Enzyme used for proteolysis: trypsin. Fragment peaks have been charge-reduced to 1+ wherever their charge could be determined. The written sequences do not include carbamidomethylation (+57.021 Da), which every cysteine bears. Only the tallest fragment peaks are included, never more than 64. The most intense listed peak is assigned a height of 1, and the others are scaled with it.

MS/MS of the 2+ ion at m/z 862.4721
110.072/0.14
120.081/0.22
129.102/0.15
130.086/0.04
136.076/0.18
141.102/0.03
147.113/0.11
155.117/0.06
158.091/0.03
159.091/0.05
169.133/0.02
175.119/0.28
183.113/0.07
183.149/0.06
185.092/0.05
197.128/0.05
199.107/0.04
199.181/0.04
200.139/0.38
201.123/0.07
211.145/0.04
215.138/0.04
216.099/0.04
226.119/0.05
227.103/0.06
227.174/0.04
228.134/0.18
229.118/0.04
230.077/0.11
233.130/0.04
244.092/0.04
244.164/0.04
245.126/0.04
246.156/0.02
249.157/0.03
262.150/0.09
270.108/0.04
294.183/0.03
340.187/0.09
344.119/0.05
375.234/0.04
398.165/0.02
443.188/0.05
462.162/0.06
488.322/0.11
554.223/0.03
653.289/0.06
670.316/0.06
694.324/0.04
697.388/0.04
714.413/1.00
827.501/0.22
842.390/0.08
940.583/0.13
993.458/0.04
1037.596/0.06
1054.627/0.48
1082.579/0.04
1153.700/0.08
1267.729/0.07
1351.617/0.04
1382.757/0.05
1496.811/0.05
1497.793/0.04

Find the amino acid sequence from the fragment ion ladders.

Neutral mass 1722.930 Da (precursor m/z 862.4721, 2+).

y ladder, read from the C-terminal end, beginning with water plus a proton (19.018):
y1 175.119: +156.101 = R
y2 262.150: +87.031 = S
y3 375.234: +113.084 = L/I
y4 488.322: +113.088 = L/I
y6 714.413: +226.091 = possibly E + P
y7 827.501: +113.088 = L/I
y8 940.583: +113.082 = L/I
y9 1054.627: +114.044 = N
y10 1153.700: +99.073 = V
y11 1267.729: +114.029 = N
y12 1382.757: +115.028 = D
y13 1496.811: +114.054 = N
Between the last y ion and the whole peptide (MH+): 227.13 = possibly A + R, or L/I + N, or Q + V

The b-ion series, read from the N-terminus, with a start of 1.007 (one proton):
b2 228.134: +227.127 = possibly A + R, or L/I + N, or Q + V
b? 670.316: +442.182 = a gap that this step does not resolve

So far the sequence reads [gap 227.127]NDNVNLL[gap 226.091]LLSR, with masses in place of the unread parts. Each L may be isoleucine.

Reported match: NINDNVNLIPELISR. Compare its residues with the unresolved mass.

The gap of 227.127 is NI, calculated 227.127.
The gap of 226.091 is PE, calculated 226.095.
Peptide mass: 1722.926 Da (calculated).

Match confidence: 0.99
Fragment matches: {"175.119": "y1", "262.150": "y2", "375.234": "y3", "488.322": "y4", "714.413": "y6", "827.501": "y7", "940.583": "y8", "1054.627": "y9", "1153.700": "y10", "1267.729": "y11", "1382.757": "y12", "1496.811": "y13", "228.134": "b2", "670.316": "b6", "158.091": "y1-NH3", "245.126": "y2-NH3", "697.388": "y6-NH3", "1037.596": "y9-NH3", "554.223": "b5-NH3", "653.289": "b6-NH3", "200.139": "a2", "183.113": "int. IS-H2O", "183.149": "int. IP-CO", "199.107": "int. PE-CO", "199.181": "int. LI-CO", "201.123": "int. IS", "211.145": "int. IP", "227.103": "int. PE", "227.174": "int. LI", "230.077": "int. ND", "340.187": "int. IPE", "344.119": "int. NDN", "443.188": "int. NDNV"}